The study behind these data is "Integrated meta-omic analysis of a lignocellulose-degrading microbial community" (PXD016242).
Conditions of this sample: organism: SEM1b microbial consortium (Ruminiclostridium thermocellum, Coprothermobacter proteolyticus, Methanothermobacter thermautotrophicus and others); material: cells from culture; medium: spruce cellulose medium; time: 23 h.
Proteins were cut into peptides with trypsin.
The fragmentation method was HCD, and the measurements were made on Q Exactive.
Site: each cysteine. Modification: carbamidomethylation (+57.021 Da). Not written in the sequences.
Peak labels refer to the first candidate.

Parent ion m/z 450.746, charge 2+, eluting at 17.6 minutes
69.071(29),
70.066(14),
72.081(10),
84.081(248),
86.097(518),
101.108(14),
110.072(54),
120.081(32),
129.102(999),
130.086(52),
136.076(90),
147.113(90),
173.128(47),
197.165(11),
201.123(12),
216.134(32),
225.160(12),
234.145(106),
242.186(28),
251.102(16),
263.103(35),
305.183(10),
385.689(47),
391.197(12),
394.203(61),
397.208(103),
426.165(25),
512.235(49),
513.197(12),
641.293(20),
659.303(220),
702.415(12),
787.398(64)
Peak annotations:
y1 +K	147.113
y2 +S	234.145
y3 +Y	397.208
y4 +D	512.235
y5 +F	659.303
y6 +K	787.398
y6 2+	394.203
b2 +IK	242.186
y1-H2O	129.102
y1-NH3	130.086
y2-H2O	216.134
y5-H2O	641.293
y6-NH3 2+	385.689
b2-NH3	225.160
internal YS	251.102
internal FD	263.103
internal KFD	391.197
internal FDY	426.165
internal FDYS	513.197
immonium K-NH3	84.081
immonium L/I	86.097
immonium K	101.108
immonium F	120.081
immonium Y	136.076
Shortlist:
1. IKFDYSK (confidence 0.99)
Modified residues: none
Formula: C43H65N9O12
Calculated mass: 899.4753 Da
Explained intensity: 94%
Backbone bonds with an ion: 6 of 6
Residues the ladder does not order: none